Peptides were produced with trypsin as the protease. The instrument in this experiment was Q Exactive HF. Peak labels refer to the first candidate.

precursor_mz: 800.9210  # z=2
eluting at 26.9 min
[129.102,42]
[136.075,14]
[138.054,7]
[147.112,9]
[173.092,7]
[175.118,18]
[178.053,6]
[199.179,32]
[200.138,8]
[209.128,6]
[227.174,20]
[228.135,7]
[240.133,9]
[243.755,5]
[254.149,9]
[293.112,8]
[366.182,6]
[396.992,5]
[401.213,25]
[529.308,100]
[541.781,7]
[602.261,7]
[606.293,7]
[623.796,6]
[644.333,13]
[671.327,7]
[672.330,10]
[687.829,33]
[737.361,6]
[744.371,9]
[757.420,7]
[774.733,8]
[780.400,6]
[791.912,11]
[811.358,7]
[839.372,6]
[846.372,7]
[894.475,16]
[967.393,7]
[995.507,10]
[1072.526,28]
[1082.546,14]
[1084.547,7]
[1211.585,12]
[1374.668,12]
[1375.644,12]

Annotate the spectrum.
y(4) = 529.308, y(1)-18 = 129.102, y(11)^2+ = 687.829, a(2) = 199.179, b(9) = 1072.526, b(2) = 227.174, y(7) = 894.475, y(9) = 1082.546, imm(Y) = 136.075, y(5) = 644.333, y(10) = 1211.585, y(11) = 1374.668, precursor-18^2+ = 791.912, y(8) = 995.507, y(12)^2+ = 744.371, y(1) = 147.112, internal YE = 293.112, y(10)^2+ = 606.293, y(9)^2+ = 541.781, y(6) = 757.420

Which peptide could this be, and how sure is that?
ILYESTHLDPERK, 99%

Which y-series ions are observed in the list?
y1, y4, y5, y6, y7, y8, y9, y10, y11 and y12.

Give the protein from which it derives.
Cytochrome c oxidase assembly protein COX20, mitochondrial (Cox20, A0ABK0KZQ7), residues 98 to 110.

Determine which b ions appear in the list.
b2 and b9.

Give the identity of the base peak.
Identity of m/z 529.308: y(4) - the last 4 residues (PERK), charge 1+.